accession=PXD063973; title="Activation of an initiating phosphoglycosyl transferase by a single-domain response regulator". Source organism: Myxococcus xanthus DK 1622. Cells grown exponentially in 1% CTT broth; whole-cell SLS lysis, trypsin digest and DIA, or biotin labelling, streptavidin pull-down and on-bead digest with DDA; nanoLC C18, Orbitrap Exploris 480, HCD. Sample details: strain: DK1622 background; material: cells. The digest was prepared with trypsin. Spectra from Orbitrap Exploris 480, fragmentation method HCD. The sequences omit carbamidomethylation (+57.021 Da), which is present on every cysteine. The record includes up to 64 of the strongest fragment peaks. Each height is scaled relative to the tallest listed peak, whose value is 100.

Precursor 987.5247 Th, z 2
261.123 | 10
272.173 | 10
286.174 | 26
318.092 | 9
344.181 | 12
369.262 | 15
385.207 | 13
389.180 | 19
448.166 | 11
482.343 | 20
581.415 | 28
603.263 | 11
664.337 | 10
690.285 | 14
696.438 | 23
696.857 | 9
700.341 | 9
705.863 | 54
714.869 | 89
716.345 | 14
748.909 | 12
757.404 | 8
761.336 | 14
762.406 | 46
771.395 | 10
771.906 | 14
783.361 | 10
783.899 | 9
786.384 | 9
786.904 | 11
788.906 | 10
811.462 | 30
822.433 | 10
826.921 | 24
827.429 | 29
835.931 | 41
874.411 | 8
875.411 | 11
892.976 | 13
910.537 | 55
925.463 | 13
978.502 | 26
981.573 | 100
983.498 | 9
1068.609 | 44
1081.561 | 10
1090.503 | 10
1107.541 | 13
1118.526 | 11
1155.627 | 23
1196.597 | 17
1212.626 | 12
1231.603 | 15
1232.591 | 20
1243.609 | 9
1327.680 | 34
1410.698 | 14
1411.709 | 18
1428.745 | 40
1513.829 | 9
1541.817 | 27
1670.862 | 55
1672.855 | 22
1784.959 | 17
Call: RVLIVDDVASSGDTLELAT
Confidence: 99%
Molecular formula: C84H144N22O32 | Share of listed intensity explained: 66% | Backbone bonds with an ion: 13 of 18 | Protein match: Phosphoribosyl transferase domain protein (MXAN_1075, Q1DDD8) | Location: 169-187 | Taxon: Myxococcus xanthus | Measured neutral mass: 1973.035 Da | Cleavage: one end was not made by the enzyme | Order taken from the database: R1-L3, G12-D13, L17-T19
Interpreted peaks:
  369.262 b3
  482.343 b4
  581.415 b5
  696.438 b6
  811.462 b7
  910.537 b8
  981.573 b9
  1068.609 b10
  1155.627 b11
  1327.680 b13
  664.337 b13^2+
  1428.745 b14
  714.869 b14^2+
  1541.817 b15
  1670.862 b16
  835.931 b16^2+
  286.174 y3-18
  1410.698 b14-18
  1411.709 b14-17
  705.863 b14-18^2+
  762.406 b15-18^2+
  826.921 b16-18^2+
  827.429 b16-17^2+
  1513.829 a15
  978.502 p-18^2+
  344.181 int. TLE